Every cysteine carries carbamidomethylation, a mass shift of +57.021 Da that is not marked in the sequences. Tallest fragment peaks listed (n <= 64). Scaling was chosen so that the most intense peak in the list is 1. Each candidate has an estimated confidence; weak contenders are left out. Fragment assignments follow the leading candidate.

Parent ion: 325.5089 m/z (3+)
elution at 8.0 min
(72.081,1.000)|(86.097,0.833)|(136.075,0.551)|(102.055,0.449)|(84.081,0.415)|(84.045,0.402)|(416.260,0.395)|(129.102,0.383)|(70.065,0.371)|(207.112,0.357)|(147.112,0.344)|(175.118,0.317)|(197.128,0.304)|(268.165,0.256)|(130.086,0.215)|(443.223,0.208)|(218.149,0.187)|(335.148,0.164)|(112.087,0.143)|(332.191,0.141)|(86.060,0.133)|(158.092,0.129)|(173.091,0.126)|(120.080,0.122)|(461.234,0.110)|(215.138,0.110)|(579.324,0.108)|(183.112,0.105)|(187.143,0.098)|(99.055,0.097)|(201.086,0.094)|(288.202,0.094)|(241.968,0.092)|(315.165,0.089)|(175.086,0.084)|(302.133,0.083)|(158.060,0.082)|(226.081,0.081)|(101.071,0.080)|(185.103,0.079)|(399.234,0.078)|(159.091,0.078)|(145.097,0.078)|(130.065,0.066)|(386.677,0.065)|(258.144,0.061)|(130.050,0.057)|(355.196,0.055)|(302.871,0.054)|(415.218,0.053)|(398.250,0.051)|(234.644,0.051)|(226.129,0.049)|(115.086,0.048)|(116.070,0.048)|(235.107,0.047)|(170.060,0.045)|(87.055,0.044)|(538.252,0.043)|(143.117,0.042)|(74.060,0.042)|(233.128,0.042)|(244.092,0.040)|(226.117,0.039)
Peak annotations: V immonium at 72.081 | y_1++ at 74.060 | E-H2O immonium at 84.045 | K-NH3 immonium at 84.081 | L/I immonium at 86.097 | N immonium at 87.055 | E immonium at 102.055 | y_1-H2O at 129.102 | y_1-NH3 at 130.086 | y_1 at 147.112 | a_2 at 187.143 | b_2-H2O at 197.128 | b_2 at 215.138 | y_2 at 218.149 | b_3-H2O at 268.165 | TAE internal at 302.133 | y_3-NH3 at 315.165 | y_3 at 332.191 | b_4 at 415.218 | y_4-H2O at 443.223 | y_4 at 461.234
Top candidate: LTAEVENAK
Estimated confidence: confident
Chemical formula: C41H71N11O16 | Theoretical neutral mass: 973.5080 Da | Bonds covered: 6 of 8 | Residues whose order the peaks leave open: L1-T2, A3-E4

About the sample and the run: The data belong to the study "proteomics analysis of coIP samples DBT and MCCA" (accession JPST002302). The sample was prepared from Mus musculus. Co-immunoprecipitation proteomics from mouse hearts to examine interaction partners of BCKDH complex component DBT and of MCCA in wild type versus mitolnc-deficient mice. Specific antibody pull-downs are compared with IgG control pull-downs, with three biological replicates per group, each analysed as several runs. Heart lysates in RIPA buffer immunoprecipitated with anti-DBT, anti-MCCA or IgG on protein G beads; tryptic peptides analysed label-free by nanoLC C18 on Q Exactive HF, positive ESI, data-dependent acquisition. Experimental condition: genotype: wild type; treatment: anti-MCCA antibody pull-down. Peptides were produced with trypsin as the protease. Ions fragmented via HCD.